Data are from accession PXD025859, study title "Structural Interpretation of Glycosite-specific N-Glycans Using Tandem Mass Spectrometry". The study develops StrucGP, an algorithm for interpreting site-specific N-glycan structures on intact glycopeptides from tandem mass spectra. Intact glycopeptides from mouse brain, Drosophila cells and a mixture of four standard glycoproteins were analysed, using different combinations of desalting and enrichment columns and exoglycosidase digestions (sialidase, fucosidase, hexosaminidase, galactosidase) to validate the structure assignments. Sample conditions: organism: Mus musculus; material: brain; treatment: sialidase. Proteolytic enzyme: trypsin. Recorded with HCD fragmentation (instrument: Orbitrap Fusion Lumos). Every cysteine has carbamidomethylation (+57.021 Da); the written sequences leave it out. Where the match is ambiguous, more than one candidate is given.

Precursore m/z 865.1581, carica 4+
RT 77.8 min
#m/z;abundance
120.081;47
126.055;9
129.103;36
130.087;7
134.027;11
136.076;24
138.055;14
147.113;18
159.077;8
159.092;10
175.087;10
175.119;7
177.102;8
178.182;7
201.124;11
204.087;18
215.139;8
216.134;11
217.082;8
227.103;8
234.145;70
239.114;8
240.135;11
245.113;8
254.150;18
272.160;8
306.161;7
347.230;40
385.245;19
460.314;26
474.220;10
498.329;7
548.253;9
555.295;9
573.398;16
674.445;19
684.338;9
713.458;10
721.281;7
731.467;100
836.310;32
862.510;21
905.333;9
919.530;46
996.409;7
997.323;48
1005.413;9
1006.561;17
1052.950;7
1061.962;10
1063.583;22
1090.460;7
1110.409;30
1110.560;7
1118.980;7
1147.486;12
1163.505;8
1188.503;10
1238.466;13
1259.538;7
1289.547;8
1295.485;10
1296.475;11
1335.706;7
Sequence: KESESCDCLQ(deam)GFQ(deam)LTHSLGGGTGSGMGTLLISK 35%
Neutral mass: 3456.603 Da
Ion assignments:
- imm(F), 120.081
- y1-H2O, 129.103
- y1-NH3, 130.087
- y1, 147.113
- internal GT, 159.077
- internal SL, 201.124
- internal LT, 215.139
- y2-H2O, 216.134
- internal ES, 217.082
- y2, 234.145
- internal TH, 239.114
- b2-H2O, 240.135
- internal GTL-H2O, 254.150
- internal GTL, 272.160
- y3, 347.230
- internal GTLL, 385.245
- y4, 460.314
- b4, 474.220
- y5, 573.398
- y6, 674.445
- y7-H2O, 713.458
- b6, 721.281
- y7, 731.467
- b7, 836.310
- y8, 862.510
- y9, 919.530
- b17-H2O^2, 996.409
- b17^2, 1005.413
- y10, 1006.561
- b18-H2O^2, 1052.950
- b18^2, 1061.962
- y11, 1063.583
- b19^2, 1090.460
- b20^2, 1118.980
- b21^2, 1147.486
- b10, 1238.466
- b25-H2O^2, 1289.547
- b11, 1295.485
- y15, 1335.706